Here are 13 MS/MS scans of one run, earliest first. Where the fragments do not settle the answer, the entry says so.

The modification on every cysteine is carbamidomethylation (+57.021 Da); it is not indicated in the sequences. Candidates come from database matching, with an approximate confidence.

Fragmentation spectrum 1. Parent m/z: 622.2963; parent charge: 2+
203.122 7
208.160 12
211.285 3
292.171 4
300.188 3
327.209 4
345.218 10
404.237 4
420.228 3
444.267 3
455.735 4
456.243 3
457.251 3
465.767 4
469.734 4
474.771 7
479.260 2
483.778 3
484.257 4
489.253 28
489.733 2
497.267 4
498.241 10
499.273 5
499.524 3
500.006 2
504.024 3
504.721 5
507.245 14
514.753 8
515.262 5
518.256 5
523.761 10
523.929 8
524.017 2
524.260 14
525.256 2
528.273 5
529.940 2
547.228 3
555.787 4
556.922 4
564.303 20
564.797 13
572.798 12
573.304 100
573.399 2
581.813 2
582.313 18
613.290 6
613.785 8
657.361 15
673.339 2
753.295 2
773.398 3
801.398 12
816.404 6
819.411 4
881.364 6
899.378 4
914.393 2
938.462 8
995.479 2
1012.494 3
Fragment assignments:
208.160: y2 +GK[Label:2H(4)]
345.218: y3 +H
657.361: y6 +PSQ
292.171: b2 +R[Label:13C(6)]E
420.228: b3 +Q
899.378: b7
547.228: b9^2 +HG
327.209: y3-18
489.253: b4-98
673.339: b6-98
753.295: b6-18
801.398: b7-98
881.364: b7-18
938.462: b8-98
469.734: b8-98^2
995.479: b9-98
498.241: b9-98^2
573.304: prec-98^2
613.290: prec-18^2
613.785: prec-17^2
Assignment: R[Label:13C(6)]EQS[Phospho]PSQHGK[Label:2H(4)] - 0.99

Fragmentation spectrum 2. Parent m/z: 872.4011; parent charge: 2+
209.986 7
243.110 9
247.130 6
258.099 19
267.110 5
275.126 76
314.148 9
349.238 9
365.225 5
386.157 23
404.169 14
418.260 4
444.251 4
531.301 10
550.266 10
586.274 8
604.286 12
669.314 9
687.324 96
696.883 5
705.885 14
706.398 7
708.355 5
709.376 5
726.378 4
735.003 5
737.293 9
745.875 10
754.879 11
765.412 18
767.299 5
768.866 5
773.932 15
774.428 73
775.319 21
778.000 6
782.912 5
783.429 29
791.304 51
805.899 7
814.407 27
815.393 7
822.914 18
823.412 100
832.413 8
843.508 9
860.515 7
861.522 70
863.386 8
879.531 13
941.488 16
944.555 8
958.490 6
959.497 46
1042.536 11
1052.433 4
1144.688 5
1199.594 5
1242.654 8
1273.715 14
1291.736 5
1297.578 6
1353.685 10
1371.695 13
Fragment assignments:
349.238: y3 +PTK[Label:2H(4)]
959.497: y8
275.126: b2 +HH
404.169: b3 +E
604.286: b5 +SI
418.260: y4-98
861.522: y8-98
941.488: y8-18
1042.536: y9-98
1242.654: y11-98
1371.695: y12-98
754.879: y13-98^2
386.157: b3-18
586.274: b5-18
687.324: b6-98
767.299: b6-18
1297.578: b11-98
247.130: a2
823.412: prec-98^2
863.386: prec-18^2
267.110: internal HE
Assignment: HHESIT[Phospho]PPSR[Label:13C(6)]S[Phospho]PTK[Label:2H(4)] - 0.70 or HHESIT[Phospho]PPS[Phospho]R[Label:13C(6)]SPTK[Label:2H(4)] - 0.15

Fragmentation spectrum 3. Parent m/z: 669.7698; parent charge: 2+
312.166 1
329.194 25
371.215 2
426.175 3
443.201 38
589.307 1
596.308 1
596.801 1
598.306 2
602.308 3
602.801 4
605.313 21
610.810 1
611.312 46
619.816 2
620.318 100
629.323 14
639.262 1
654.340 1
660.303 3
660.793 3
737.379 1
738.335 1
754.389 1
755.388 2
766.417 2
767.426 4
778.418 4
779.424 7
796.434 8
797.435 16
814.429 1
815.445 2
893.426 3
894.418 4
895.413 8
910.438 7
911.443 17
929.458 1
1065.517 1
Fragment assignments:
602.308: b5
639.262: y5-98
738.335: y6-98
Assignment: INQM[Oxidation]VCNS[Phospho]DR[Label:13C(6)] - 0.60 or something else - 0.40

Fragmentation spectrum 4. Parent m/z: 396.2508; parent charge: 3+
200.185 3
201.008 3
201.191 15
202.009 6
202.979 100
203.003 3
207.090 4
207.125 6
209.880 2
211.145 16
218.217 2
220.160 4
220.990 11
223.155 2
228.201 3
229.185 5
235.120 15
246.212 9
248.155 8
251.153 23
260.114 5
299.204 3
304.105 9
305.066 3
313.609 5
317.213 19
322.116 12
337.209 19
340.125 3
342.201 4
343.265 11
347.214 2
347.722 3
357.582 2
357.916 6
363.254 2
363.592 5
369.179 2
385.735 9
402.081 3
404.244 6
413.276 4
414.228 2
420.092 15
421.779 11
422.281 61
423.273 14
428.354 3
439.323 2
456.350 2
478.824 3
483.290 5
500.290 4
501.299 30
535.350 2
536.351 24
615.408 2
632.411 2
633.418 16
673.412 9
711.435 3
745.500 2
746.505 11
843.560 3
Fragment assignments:
246.212: b2 +K[Label:2H(4)]I
343.265: b3 +P
456.350: b4 +L
220.160: y2-98
317.213: y3-98
404.244: y4-98
501.299: y5-98
251.153: y5-98^2
633.418: y6-98
746.505: y7-98
414.228: y7-17^2
843.560: y8-98
422.281: y8-98^2
478.824: y9-98^2
228.201: b2-18
229.185: b2-17
439.323: b4-17
218.217: a2
428.354: a4
363.592: prec-98^3
Assignment: K[Label:2H(4)]IPLK[Label:2H(4)]PSPS[Phospho]K[Label:2H(4)] - 0.70 or K[Label:2H(4)]IPLK[Label:2H(4)]PS[Phospho]PSK[Label:2H(4)] - 0.25

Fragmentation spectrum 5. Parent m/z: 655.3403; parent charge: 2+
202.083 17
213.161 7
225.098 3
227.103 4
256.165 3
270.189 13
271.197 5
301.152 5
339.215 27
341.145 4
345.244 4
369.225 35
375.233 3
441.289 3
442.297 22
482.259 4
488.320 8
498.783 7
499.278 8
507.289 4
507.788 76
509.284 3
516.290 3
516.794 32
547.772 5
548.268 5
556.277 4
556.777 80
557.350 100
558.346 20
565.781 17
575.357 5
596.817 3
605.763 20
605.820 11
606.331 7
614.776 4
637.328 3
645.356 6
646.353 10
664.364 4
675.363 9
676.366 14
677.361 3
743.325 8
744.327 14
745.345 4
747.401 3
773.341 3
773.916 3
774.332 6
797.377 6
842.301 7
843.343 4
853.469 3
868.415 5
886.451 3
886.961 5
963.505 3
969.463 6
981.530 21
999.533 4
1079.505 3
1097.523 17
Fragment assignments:
345.244: y3 +PPK[Label:2H(4)]
442.297: y4 +P
797.377: y7 +TSS[Phospho]
868.415: y8 +A
969.463: y9 +T
1097.523: y11 +GA
213.161: b2 +LV
1079.505: y11-18
Assignment: LVGATATSS[Phospho]PPPK[Label:2H(4)] - 0.50 or LVGATATS[Phospho]SPPPK[Label:2H(4)] - 0.15 or LVGATAT[Phospho]SSPPPK[Label:2H(4)] - 0.10 or something else - 0.25

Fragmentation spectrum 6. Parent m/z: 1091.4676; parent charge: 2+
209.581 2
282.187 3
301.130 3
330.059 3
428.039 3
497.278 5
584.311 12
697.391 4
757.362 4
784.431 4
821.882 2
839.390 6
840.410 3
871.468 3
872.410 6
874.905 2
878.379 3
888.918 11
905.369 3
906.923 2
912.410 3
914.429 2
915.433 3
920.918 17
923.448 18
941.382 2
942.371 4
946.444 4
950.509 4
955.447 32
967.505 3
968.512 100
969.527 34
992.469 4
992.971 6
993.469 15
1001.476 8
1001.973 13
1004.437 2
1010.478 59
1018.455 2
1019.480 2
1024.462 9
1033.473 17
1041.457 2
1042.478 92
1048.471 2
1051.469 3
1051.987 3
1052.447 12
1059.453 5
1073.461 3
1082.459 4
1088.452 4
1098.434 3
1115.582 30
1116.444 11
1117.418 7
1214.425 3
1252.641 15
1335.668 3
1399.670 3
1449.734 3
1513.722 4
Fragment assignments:
282.187: y2 +TR[Label:13C(6)]
497.278: y4 +SQ
584.311: y5 +S
697.391: y6 +I
784.431: y7 +S
871.468: y8 +S
968.512: y9 +P
1115.582: y10 +F
1252.641: y11 +H
1399.670: y12 +M[Oxidation]
1513.722: y13 +N
757.362: y13^2
821.882: y14^2 +E
872.410: y15^2 +T
1004.437: y17^2 +PS[Phospho]
1214.425: b10
950.509: y9-18
840.410: y15-64^2
906.923: y16-98^2
955.447: y17-98^2
1116.444: b10-98
942.371: b17-17^2
1042.478: prec-98^2
1082.459: prec-18^2
Assignment: SSPS[Phospho]TENM[Oxidation]HFPSSISSQTR[Label:13C(6)] - 0.95

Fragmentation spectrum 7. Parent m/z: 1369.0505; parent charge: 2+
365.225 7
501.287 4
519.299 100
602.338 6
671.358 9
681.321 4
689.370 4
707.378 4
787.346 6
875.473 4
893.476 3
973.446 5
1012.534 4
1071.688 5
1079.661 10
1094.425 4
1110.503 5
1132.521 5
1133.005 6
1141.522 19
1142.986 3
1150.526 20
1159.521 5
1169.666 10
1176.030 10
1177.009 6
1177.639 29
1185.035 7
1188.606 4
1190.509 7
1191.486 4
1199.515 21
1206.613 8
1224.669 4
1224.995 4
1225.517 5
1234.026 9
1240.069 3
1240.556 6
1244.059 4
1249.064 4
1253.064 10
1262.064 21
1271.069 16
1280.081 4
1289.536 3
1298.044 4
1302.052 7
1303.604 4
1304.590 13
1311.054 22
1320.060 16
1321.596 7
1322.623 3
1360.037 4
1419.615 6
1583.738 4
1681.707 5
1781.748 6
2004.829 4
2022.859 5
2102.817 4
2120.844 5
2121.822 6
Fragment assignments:
365.225: y3 +PSR[Label:13C(6)]
519.299: y5 +PG
787.346: y7 +ST[Phospho]
973.446: y9 +SV
1110.503: y10 +H
1304.590: y12 +GH
1419.615: y13 +D
1681.707: y15 +FD
1199.515: y23^2
501.287: y5-18
602.338: y6-98
689.370: y7-98
875.473: y9-98
1012.534: y10-98
1206.613: y12-98
1583.738: y15-98
1150.526: y23-98^2
1190.509: y23-18^2
1234.026: y24-98^2
1320.060: prec-98^2
1360.037: prec-18^2
Assignment: ATS[Phospho]PSSSVSGDFDDGHHSVST[Phospho]PGPSR[Label:13C(6)] - 0.80 or something else - 0.20

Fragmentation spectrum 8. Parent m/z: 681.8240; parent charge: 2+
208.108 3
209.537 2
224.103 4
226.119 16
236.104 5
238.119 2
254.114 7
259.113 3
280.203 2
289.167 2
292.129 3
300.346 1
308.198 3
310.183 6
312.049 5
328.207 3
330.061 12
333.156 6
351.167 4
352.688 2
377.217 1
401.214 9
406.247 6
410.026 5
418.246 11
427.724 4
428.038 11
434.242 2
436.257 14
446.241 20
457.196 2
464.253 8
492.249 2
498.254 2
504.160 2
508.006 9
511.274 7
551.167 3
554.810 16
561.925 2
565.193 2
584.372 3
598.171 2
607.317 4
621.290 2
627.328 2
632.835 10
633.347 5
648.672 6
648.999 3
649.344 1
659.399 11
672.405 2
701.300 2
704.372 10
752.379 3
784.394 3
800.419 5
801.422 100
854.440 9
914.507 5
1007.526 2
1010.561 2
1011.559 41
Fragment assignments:
310.183: y2 +ER[Label:13C(6)]
607.317: y5 +PAE
704.372: y6 +P
352.688: y6^2
801.422: y7 +P
401.214: y7^2
914.507: y8 +L
1011.559: y9 +P
554.810: y10^2 +P
492.249: y4-18
784.394: y7-17
254.114: b3-98
351.167: b4-98
464.253: b5-98
632.835: prec-98^2
308.198: internal PPL
621.290: internal PPPAEE
Assignment: SS[Phospho]PPLPPPAEER[Label:13C(6)] - 0.75 or S[Phospho]SPPLPPPAEER[Label:13C(6)] - 0.25

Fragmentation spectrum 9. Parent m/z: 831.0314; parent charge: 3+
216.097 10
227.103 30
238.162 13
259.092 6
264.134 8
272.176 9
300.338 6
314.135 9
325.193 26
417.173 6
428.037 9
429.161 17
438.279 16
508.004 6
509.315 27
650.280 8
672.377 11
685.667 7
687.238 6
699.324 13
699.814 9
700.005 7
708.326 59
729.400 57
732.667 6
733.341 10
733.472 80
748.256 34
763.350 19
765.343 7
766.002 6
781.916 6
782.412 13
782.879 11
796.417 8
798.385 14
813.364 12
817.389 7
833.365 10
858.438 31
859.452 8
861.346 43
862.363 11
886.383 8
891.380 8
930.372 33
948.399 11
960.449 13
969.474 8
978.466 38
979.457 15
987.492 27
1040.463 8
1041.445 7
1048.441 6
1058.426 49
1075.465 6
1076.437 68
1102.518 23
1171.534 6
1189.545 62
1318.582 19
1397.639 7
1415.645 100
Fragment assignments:
238.162: y2 +GR[Label:13C(6)]
325.193: y3 +S
438.279: y4 +L
509.315: y5 +A
672.377: y6 +Y
729.400: y7 +G
858.438: y8 +E
987.492: y9 +E
1102.518: y10 +D
1189.545: y11 +S
1318.582: y12 +E
1415.645: y13 +P
708.326: y13^2
748.256: b6
861.346: b7 +L
1076.437: b9 +SQ
969.474: y9-18
1171.534: y11-18
1397.639: y13-18
699.324: y13-18^2
699.814: y13-17^2
763.350: y14-18^2
650.280: b6-98
930.372: b8-18
978.466: b9-98
1058.426: b9-18
1048.441: a9
216.097: internal SQ
227.103: internal PE
259.092: internal EE
314.135: internal PES
429.161: internal PESD
Assignment: SR[Label:13C(6)]S[Phospho]ESDLSQPESDEEGYALSGR[Label:13C(6)] - 0.45 or SR[Label:13C(6)]SES[Phospho]DLSQPESDEEGYALSGR[Label:13C(6)] - 0.35 or S[Phospho]R[Label:13C(6)]SESDLSQPESDEEGYALSGR[Label:13C(6)] - 0.15

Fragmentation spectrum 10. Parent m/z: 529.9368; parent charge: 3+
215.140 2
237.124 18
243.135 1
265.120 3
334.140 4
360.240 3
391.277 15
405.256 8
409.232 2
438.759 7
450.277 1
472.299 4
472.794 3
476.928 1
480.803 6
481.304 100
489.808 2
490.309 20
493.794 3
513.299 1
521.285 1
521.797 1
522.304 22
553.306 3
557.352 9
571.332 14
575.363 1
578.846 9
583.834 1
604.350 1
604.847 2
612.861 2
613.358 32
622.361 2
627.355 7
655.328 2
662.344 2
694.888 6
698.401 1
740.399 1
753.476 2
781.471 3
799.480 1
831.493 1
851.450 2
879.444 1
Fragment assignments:
553.306: y5
450.277: y8^2 +ALR[Label:13C(6)]
493.794: y9^2 +S
522.304: y10^2 +G
578.846: y11^2 +L
662.344: y12^2 +S[Phospho]
265.120: b2 +TY
698.401: y6-17
513.299: y10-18^2
613.358: y12-98^2
694.888: y13-98^2
334.140: b3-98
237.124: a2
Assignment: TYS[Phospho]LGSALR[Label:13C(6)]PSTSR[Label:13C(6)] - 0.99

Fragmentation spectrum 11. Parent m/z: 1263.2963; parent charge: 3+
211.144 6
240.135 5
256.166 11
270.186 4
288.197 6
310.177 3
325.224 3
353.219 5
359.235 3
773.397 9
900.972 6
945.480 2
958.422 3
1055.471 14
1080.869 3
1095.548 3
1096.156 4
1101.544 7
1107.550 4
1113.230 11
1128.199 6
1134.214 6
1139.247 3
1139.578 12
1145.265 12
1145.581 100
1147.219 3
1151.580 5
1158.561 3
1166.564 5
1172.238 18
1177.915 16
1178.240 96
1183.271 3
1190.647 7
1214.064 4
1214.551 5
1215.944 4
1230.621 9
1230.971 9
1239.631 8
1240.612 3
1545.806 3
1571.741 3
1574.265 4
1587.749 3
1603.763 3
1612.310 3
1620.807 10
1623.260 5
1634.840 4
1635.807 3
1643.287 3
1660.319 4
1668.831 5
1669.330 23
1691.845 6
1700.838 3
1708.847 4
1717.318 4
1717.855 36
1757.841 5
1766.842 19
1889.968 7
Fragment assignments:
288.197: y2 +HK[Label:2H(4)]
359.235: y3 +A
1634.840: y16
1691.845: y17 +G
1889.968: y19 +PT
945.480: y19^2
1158.561: y22^2 +PR[Label:13C(6)]S[Phospho]
1239.631: y23^2 +R[Label:13C(6)]
1571.741: y28^2
1766.842: y32^2
1178.240: y32^3
1215.944: y33^3 +I
256.166: b3 +AAI
353.219: b4 +P
270.186: y2-18
1101.544: y21-17^2
1190.647: y23-98^2
1620.807: y30-98^2
1669.330: y31-98^2
1717.855: y32-98^2
1757.841: y32-18^2
900.972: b16-98^2
325.224: a4
1230.621: prec-98^3
Assignment: AAIPPPVYEEQDR[Label:13C(6)]PR[Label:13C(6)]S[Phospho]PTGPSNSFLANMGGTVAHK[Label:2H(4)] - 0.90

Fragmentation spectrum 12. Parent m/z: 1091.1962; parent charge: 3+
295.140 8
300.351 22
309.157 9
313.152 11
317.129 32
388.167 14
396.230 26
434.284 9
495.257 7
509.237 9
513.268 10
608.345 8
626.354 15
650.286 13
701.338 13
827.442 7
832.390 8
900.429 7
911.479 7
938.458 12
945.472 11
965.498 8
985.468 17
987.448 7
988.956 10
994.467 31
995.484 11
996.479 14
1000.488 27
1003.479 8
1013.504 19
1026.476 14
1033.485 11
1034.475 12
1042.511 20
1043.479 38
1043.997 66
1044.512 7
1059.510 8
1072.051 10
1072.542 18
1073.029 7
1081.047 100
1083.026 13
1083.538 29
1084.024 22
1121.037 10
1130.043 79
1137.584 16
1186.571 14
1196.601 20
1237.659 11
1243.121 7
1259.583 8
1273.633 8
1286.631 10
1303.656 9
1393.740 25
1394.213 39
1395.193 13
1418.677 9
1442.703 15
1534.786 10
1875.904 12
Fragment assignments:
396.230: y3 +QSR[Label:13C(6)]
1000.488: y9
1196.601: y11 +PV
1130.043: y20^2
1186.571: y21^2 +L
1243.121: y22^2 +L
1286.631: y23^2 +S
1442.703: y26^2 +PSQ
317.129: b3 +MGQ
388.167: b4 +A
900.429: b9
1013.504: b10 +L
988.956: y17-17^2
1081.047: y20-98^2
1121.037: y20-18^2
1137.584: y21-98^2
1237.659: y23-98^2
1393.740: y26-98^2
995.484: b10-18
996.479: b10-17
295.140: internal PSQ-18
313.152: internal PSQ
509.237: internal PPAQD
513.268: internal PSQSL
626.354: internal PSQSLL
Assignment: MGQAPSQSLLPPAQDQPR[Label:13C(6)]S[Phospho]PVPSAFSDQSR[Label:13C(6)] - 0.90

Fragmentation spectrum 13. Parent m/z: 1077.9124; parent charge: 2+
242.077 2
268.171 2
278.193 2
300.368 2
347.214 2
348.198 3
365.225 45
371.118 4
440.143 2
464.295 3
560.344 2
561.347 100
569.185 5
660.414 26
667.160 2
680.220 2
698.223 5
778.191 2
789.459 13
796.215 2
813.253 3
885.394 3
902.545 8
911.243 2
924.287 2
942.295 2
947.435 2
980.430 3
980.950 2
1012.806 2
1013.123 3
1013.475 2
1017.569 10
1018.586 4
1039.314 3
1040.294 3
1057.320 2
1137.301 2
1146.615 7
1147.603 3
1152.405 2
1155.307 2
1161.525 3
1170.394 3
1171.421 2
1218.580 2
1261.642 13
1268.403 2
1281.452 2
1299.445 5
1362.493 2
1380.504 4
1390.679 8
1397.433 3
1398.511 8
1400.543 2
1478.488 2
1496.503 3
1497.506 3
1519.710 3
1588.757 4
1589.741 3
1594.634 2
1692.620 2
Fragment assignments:
268.171: y2 +SR[Label:13C(6)]
365.225: y3 +P
464.295: y4 +V
561.347: y5 +P
660.414: y6 +V
789.459: y7 +E
902.545: y8 +L
1017.569: y9 +D
1146.615: y10 +E
1261.642: y11 +D
1390.679: y12 +E
1519.710: y13 +E
347.214: y3-18
348.198: y3-17
1588.757: y14-98
242.077: b3-98
371.118: b4-98
667.160: b6-98
796.215: b7-98
911.243: b8-98
1155.307: b10-98
1268.403: b11-98
1397.433: b12-98
1496.503: b13-98
1692.620: b15-98
1497.506: b13-98 iso1
Assignment: GDS[Phospho]ES[Phospho]EEDEDLEVPVPSR[Label:13C(6)] - 0.99

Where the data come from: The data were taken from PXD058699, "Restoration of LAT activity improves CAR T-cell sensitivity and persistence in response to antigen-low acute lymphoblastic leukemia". The sample derives from Homo sapiens. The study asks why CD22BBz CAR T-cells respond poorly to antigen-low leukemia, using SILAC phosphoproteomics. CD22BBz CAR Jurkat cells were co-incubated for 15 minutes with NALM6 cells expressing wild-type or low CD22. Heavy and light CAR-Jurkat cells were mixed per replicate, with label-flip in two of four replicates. Experimental condition: strain: Jurkat (CD22BBz CAR clone) co-incubated with NALM6; material: cells; time: 15 min co-incubation; extract: phosphopeptides (TiO2 and Fe-NTA enrichment); fraction: high pH fraction 11. The peptides come from proteins digested with trypsin. The mass spectrometer used was Q Exactive HF-X, with HCD as the fragmentation method.